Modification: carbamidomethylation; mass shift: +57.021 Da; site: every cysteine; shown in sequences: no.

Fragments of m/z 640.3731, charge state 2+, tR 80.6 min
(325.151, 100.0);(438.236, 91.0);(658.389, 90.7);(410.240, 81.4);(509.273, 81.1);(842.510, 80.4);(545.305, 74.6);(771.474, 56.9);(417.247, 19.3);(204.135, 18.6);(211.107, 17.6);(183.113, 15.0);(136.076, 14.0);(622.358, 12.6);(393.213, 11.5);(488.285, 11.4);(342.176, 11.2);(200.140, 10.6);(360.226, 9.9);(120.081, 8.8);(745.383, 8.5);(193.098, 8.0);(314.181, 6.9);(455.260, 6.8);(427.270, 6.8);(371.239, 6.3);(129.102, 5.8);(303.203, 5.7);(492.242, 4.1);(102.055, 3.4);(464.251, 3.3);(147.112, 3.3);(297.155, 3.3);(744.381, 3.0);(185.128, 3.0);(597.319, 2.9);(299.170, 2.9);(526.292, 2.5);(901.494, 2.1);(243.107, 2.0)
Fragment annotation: 325.151 b3; 438.236 b4; 658.389 y8; 410.240 a4; 509.273 b5; 842.510 y10; 545.305 y7; 771.474 y9; 417.247 y5; 204.135 y2; 211.107 b2; 183.113 a2; 622.358 b6; 488.285 y6; 360.226 y4; 193.098 b2-H2O; 129.102 y1-H2O; 303.203 y3; 492.242 b5-NH3; 147.112 y1; 297.155 a3; 185.128 internal IA; 299.170 internal NIA; 243.107 internal GAGG
Peptide matches:
* [Gln->pyro-Glu]-QVNIAIIGAGGVGK, confident, 99%
Calculated monoisotopic mass: 1278.7296 Da
Bond coverage: 12 of 13
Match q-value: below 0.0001
Taxon: Sordaria macrospora
Neutral mass: 1278.732 Da

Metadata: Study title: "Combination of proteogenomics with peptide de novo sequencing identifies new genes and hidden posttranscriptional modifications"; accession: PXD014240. The analysed material came from Sordaria macrospora. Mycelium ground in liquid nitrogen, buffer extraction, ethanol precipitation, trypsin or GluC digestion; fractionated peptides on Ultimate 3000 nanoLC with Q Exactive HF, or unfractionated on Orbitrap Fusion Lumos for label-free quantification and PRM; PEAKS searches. Sample conditions: strain: R19027 (wild type); genotype: wild type; genome: PRJNA391581; material: mycelium; time: 7 days; medium: BMM liquid medium; method: trypsin digestion, pH 8. Proteolytic enzyme: trypsin.